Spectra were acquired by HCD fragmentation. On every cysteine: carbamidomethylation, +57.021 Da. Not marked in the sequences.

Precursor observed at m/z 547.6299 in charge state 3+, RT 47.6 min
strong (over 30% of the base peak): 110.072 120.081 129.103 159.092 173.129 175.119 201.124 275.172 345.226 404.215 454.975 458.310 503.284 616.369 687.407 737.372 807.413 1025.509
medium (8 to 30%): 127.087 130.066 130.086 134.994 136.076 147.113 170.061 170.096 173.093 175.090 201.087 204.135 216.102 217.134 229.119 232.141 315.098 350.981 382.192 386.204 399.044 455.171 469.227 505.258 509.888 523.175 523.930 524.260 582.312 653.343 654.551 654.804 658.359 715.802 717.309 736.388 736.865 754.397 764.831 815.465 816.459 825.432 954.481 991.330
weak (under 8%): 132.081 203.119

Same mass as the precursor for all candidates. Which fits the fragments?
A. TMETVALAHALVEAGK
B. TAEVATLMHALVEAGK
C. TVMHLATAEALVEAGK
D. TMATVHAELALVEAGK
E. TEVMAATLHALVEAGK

Select C (TVMHLATAEALVEAGK). How many b and y ions does each candidate match? 9 for A, 10 for B, 16 for C, 9 for D and 9 for E.

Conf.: 99%
Fragment matches: 110.072 imm(H) | 129.103 y(1)-H2O+ | 130.086 y(1)-NH3+ | 147.113 y(1)+ | 173.093 int. AT | 173.129 a(2)+ | 201.087 int. AE | 201.124 b(2)+ | 204.135 y(2)+ | 229.119 int. VE | 275.172 y(3)+ | 382.192 int. MHL | 386.204 y(4)-H2O+ | 404.215 y(4)+ | 469.227 b(4)+ | 503.284 y(5)+ | 582.312 b(5)+ | 616.369 y(6)+ | 653.343 b(6)+ | 687.407 y(7)+ | 736.388 b(7)-H2O+ | 754.397 b(7)+ | 807.413 b(8)-H2O+ | 816.459 y(8)+ | 825.432 b(8)+ | 954.481 b(9)+ | 1025.509 b(10)+